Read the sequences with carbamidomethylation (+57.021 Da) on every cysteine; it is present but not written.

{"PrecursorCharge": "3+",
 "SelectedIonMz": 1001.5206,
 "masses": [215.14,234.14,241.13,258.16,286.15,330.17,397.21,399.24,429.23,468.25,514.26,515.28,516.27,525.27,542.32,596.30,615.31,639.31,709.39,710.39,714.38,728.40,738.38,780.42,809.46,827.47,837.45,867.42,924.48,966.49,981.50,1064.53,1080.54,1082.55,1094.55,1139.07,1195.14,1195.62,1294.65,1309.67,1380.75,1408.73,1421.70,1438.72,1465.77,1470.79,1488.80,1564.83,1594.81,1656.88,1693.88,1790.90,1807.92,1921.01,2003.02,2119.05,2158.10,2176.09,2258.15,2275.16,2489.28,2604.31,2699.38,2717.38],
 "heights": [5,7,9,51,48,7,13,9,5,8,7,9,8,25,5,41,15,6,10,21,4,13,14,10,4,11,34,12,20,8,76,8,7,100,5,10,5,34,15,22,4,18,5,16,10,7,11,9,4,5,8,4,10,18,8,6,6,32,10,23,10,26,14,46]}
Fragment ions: 1082.55 -> y12, 981.50 -> y11, 258.16 -> a2, 286.15 -> b2, 2717.38 -> y28, 596.30 -> y6, 1195.62 -> y13, 837.45 -> y9, 2176.09 -> y23, 2604.31 -> y27, 525.27 -> y5, 2275.16 -> y24, 1309.67 -> y14, 710.39 -> b6-H2O, 924.48 -> y10, 1921.01 -> b18, 1438.72 -> y15, 615.31 -> b5, 2699.38 -> y28-H2O, 728.40 -> b6, 397.21 -> y3, 827.47 -> b7, 2489.28 -> y26, 1465.77 -> b14, 709.39 -> y7, 780.42 -> y8, 1139.07 -> b23-NH3++, 2258.15 -> y24-NH3, 1807.92 -> b17, 1564.83 -> b15, 399.24 -> b3, 468.25 -> y4, 1693.88 -> b16, 1064.53 -> y12-H2O, 234.14 -> y2, 330.17 -> internal-IDT, 514.26 -> b4, 2119.05 -> y22, 429.23 -> internal-VIDT, 1421.70 -> y15-NH3, 1195.14 -> b24-H2O++, 215.14 -> internal-TI, 1790.90 -> b17-NH3, 1594.81 -> y17, 809.46 -> b7-H2O
Putative peptide: WVIDTIVGKED[Dehydrated]GIGVENLTGSGAIAGAYSK
Assignment confidence: 70%
Other contenders: WVIDTIVGKE[Dehydrated]DGIGVENLTGSGAIAGAYSK, 15%; none of these, 15%
Positional isomers that this scan does not fully resolve.
Precursor neutral mass: 3001.540 Da

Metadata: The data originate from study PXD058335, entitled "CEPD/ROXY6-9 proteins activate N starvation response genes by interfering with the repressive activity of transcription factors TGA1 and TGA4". Sampled organism(s): Arabidopsis thaliana. Proteolytic enzyme: trypsin. Data were collected on Q Exactive HF. Note that fragments of known charge are reported as if singly charged.